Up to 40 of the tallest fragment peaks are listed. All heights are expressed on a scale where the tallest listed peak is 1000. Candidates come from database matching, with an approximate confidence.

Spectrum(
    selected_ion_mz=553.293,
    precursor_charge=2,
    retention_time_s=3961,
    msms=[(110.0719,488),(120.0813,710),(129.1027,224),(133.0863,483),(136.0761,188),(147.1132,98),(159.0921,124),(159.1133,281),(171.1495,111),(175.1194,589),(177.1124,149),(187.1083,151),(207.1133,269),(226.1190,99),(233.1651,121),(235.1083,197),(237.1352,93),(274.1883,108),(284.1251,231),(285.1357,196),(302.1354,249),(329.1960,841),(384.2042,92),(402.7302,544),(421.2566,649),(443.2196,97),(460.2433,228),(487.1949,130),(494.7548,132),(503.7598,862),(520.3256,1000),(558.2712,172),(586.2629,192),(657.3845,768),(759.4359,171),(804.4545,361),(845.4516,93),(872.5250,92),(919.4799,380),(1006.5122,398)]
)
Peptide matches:
1. VSDFHVFVR - 0.99
Modified residues: none | Molecular formula: C52H76N14O13 | Cleavages seen: 8 of 8 | Source protein: Monoglyceride lipase (MGLL, Q99685) | Protein positions: 90-98 | Organism: Homo sapiens
Fragment matches:
175.1194: y(1) +R
274.1883: y(2) +V
421.2566: y(3) +F
520.3256: y(4) +V
657.3845: y(5) +H
329.1960: y(5)++
804.4545: y(6) +F
402.7302: y(6)++
919.4799: y(7) +D
460.2433: y(7)++
1006.5122: y(8) +S
503.7598: y(8)++
187.1083: b(2) +VS
302.1354: b(3) +D
586.2629: b(5) +FH
494.7548: y(8)-H2O++
284.1251: b(3)-H2O
159.1133: a(2)
558.2712: a(5)
237.1352: int. HV
285.1357: int. FH
384.2042: int. FHV
487.1949: int. SDFH
110.0719: Imm-H
120.0813: Imm-F

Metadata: This one is from Homo sapiens. Conditions of this sample: material: kidney tissue; method: LC-MS/MS, Q Exactive HF. The technique used to fragment the peptides was HCD.